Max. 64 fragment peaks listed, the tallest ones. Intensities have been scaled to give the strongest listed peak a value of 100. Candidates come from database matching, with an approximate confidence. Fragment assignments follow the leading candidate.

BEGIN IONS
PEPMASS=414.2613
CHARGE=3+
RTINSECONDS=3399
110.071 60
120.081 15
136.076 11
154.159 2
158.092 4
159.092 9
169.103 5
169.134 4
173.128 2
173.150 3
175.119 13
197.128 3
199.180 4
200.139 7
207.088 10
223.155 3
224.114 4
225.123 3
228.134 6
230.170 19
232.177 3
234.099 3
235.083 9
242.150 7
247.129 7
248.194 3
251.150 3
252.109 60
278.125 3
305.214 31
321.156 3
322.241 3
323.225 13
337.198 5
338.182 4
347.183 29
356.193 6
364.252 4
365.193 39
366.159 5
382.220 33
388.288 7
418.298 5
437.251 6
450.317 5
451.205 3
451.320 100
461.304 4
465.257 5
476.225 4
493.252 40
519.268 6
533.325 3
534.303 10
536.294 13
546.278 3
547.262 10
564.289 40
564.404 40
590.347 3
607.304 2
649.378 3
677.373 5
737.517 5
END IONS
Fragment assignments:
| m/z | ion |
|---|---|
| 451.320 | y1 +K(+304.21) |
| 564.404 | y2 +L |
| 252.109 | b2 +HN |
| 365.193 | b3 +I |
| 493.252 | b4 +Q |
| 247.129 | b4++ |
| 564.289 | b5 +A |
| 677.373 | b6 +L |
| 234.099 | b2-H2O |
| 235.083 | b2-NH3 |
| 347.183 | b3-H2O |
| 476.225 | b4-NH3 |
| 546.278 | b5-H2O |
| 547.262 | b5-NH3 |
| 224.114 | a2 |
| 337.198 | a3 |
| 465.257 | a4 |
| 536.294 | a5 |
| 649.378 | a6 |
| 200.139 | internal-NI-CO |
| 228.134 | internal-NI |
| 242.150 | internal-IQ |
| 356.193 | internal-NIQ |
| 110.071 | imm(H) |
| 305.214 | cleaved tag |
Putative peptide: HNIQALLK(+304.21) (99%)
Formula: C50[13C]7H98N14[15N]2O14 | Theoretical neutral mass: 1239.7624 Da | Mass error: -0.3 ppm | Intensity explained: 68% | Bonds covered: 6 of 7 | Protein match: cAMP-dependent protein kinase type I-alpha regulatory subunit (Prkar1a, Q9DBC7) | Protein's organism: Mus musculus | Order taken from the database: H1-N2

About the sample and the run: Sample from Mus musculus. Recorded for this sample: material: chondrocytes; extract: total protein (unenriched); fraction: 07. Enzyme used for proteolysis: trypsin. Mass spectrometer used: Orbitrap Fusion Lumos.